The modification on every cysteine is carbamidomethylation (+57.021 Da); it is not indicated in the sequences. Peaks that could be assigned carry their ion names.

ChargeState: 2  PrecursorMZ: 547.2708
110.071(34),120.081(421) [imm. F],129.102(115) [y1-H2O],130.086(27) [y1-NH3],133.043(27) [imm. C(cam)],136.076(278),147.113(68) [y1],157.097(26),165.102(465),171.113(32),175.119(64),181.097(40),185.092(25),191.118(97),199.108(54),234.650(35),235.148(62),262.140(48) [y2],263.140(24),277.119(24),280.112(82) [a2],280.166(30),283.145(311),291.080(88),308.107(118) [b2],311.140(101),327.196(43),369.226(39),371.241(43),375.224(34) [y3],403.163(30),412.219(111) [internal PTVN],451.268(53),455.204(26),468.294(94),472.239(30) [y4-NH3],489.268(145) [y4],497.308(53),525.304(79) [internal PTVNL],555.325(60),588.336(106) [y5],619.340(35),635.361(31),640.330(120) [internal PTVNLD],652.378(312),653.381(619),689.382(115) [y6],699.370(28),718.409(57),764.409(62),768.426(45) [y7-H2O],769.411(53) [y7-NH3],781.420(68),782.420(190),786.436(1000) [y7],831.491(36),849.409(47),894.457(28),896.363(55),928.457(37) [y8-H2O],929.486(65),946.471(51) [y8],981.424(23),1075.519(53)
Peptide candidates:
#1 FCPTVNLDK, very high
Molecular formula: C48H76N12O15S; Precursor error: -0.3 ppm; Share of listed intensity explained: 42%; Backbone bonds with an ion: 8 of 8; Source protein: Large ribosomal subunit protein uL15 (g.47848, A0A1B6F0Y1); Order not shown by the fragments: none

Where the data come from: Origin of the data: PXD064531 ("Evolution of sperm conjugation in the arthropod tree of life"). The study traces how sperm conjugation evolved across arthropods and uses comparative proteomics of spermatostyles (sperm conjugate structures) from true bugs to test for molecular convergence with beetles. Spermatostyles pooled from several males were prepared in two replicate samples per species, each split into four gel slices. The sample: organism: Cuerna striata; material: spermatostyles (pooled from several males); extract: SDS-PAGE gel slice, in-gel tryptic digest; fraction: gel slice 4. The proteins were cleaved with trypsin. Instrument | Orbitrap Fusion Lumos.